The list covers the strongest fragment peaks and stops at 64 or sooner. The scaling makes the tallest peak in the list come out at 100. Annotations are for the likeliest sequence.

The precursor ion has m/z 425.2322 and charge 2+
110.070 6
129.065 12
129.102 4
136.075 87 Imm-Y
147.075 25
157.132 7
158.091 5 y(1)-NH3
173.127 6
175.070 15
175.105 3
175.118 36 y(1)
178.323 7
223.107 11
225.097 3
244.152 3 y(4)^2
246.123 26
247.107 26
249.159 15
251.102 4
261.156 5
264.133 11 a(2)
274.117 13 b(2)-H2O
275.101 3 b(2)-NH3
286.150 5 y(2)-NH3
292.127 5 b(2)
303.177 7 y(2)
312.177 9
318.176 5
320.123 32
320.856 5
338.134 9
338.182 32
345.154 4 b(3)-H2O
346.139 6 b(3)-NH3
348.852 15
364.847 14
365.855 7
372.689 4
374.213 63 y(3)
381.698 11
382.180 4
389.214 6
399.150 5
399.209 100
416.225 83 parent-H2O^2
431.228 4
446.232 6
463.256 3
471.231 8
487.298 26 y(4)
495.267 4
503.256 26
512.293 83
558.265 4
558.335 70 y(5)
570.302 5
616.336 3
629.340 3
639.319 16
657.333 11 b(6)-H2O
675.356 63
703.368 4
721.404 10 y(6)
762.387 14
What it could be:
* QYAIAQR	0.99
Chemical formula: C37H60N12O11 | Theoretical neutral mass: 848.4505 Da | Matched intensity: 40% | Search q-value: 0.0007 | Precursor neutral mass: 848.450 Da | Order not shown by the fragments: none

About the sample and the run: Organisms in this study: Yarrowia lipolytica and Rhodotorula toruloides. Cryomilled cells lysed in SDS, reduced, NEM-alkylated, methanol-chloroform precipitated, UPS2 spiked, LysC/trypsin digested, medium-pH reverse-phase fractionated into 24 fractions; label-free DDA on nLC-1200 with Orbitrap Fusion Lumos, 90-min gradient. Peptides were produced with trypsin as the protease. Dissociation method: HCD.